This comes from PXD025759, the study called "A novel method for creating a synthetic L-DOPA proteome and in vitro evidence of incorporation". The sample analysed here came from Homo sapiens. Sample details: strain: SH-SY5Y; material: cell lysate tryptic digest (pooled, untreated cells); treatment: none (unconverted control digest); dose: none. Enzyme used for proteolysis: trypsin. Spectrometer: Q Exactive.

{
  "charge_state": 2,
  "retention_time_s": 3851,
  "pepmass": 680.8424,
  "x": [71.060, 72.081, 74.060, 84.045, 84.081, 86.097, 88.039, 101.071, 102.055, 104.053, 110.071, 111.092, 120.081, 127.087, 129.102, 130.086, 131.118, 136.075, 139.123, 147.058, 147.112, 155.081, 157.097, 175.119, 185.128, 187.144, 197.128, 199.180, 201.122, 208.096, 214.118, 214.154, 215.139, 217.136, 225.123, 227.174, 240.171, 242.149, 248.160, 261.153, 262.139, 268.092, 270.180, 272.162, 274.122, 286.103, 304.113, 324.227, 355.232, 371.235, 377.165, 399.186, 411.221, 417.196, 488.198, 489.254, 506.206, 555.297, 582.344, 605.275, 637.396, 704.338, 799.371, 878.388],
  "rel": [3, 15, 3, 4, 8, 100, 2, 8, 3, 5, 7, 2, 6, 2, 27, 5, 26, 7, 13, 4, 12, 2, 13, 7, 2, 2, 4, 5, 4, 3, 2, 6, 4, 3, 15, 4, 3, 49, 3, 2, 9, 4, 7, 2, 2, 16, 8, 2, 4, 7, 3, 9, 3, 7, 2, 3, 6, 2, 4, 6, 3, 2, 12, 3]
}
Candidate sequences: {"LQIQC(pam)VVEDDK": "high"}
Monoisotopic mass: 1359.6704 Da | Precursor mass error: -0.1 ppm | Intensity explained: 56% | Bonds covered: 9 of 10
Fragment ions: y1 at 147.11, y2 at 262.14, y3 at 377.17, y4 at 506.21, y5 at 605.28, y6 at 704.34, y7 at 878.39, b2 at 242.15, b3 at 355.23, y1-H2O at 129.10, y1-NH3 at 130.09, y4-H2O at 488.20, b2-NH3 at 225.12, a2 at 214.15, internal-C(pam)V at 274.12, imm V at 72.08, imm E-H2O at 84.05, imm K-NH3 at 84.08, imm L/I at 86.10, imm D at 88.04, imm Q at 101.07, imm E at 102.06